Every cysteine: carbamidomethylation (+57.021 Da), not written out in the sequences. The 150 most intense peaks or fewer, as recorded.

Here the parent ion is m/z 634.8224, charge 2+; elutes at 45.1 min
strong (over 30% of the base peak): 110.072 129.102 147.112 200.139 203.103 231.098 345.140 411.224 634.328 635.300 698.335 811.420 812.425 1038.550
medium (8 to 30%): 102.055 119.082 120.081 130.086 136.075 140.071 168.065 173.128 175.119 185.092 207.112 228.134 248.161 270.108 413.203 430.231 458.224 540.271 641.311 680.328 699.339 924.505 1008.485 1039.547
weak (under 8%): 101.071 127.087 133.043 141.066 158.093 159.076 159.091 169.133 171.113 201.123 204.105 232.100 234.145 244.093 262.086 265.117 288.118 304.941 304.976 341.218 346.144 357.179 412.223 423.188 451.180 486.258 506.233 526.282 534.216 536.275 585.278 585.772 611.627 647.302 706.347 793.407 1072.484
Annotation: 102.055 immonium E, 129.102 y1-H2O+, 130.086 y1-NH3+, 136.075 immonium Y, 141.066 GT-H2O internal, 147.112 y1+, 159.076 GT internal, 171.113 IG internal, 200.139 NI-CO internal, 203.103 a2+, 204.105 a2+ M+1, 228.134 NI internal, 231.098 b2+, 232.100 b2+ M+1, 244.093 EN internal, 248.161 y2+, 265.117 YT internal, 270.108 GTE-H2O internal, 288.118 GTE internal, 341.218 NII internal, 345.140 b3+, 346.144 b3+ M+1, 357.179 ENI internal, 411.224 y3+, 430.231 a4+, 451.180 GTEY internal, 458.224 b4+, 540.271 y4+, 641.311 y5+, 680.328 y6-H2O+, 698.335 y6+, 699.339 y6+ M+1, 793.407 y7-H2O+, 811.420 y7+, 812.425 y7+ M+1, 924.505 y8+, 1038.550 y9+, 1039.547 y9+ M+1
First choice: TENIIGTEYTK
Match probability: 99%
Modified residues: none; Calculated mass: 1267.6296 Da; Precursor error: +0.5 ppm; Protein match: Uncharacterized protein (DPMN_059662, A0A9D4HGV9); Organism: Dreissena polymorpha; Neutral mass: 1267.630 Da; Order not fixed by the main ion series: T1-E2

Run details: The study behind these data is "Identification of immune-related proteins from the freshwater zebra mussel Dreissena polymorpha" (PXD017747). Organism(s): Dreissena polymorpha. The digestion used trypsin. The instrument in this experiment was Q Exactive HF.